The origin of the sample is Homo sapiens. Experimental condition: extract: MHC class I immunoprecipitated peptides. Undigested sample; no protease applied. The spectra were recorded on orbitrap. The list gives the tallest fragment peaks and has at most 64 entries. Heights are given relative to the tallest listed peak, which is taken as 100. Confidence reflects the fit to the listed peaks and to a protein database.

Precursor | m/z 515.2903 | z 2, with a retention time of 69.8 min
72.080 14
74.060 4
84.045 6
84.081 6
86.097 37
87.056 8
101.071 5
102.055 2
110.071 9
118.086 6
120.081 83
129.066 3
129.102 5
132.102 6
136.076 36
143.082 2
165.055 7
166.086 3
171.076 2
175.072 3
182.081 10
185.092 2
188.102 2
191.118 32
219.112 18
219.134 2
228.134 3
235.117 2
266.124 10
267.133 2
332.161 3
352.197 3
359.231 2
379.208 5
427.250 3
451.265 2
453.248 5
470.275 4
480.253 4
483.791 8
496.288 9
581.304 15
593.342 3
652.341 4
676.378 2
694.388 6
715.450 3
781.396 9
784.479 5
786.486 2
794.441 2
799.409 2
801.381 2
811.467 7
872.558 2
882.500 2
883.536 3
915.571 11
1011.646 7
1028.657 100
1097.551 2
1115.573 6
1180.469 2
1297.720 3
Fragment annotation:
120.081  imm. F
86.097  imm. L/I
191.118  a2
219.112  b2
72.080  imm. V
266.124  internal HQ
781.396  b7-18
496.288  y4
110.071  imm. H
811.467  y7
118.086  y1
84.045  imm. Q-17
453.248  internal TTIH
101.071  imm. Q
379.208  internal IHQ
74.060  imm. T
480.253  internal TIHQ
352.197  internal TIH
799.409  b7
882.500  y8
794.441  y7-17
359.231  y3
Proposed peptide: FATTIHQIV
Confidence: confident
Chemical formula: C48H76N12O13; Calculated mass: 1028.5655 Da; Mass error: +0.5 ppm; Matched intensity: 47%; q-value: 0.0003; Protein match: Multifunctional procollagen lysine hydroxylase and glycosyltransferase LH3 (PLOD3, O60568); Residues: 172-180; Taxon: Homo sapiens; Observed mass: 1028.566 Da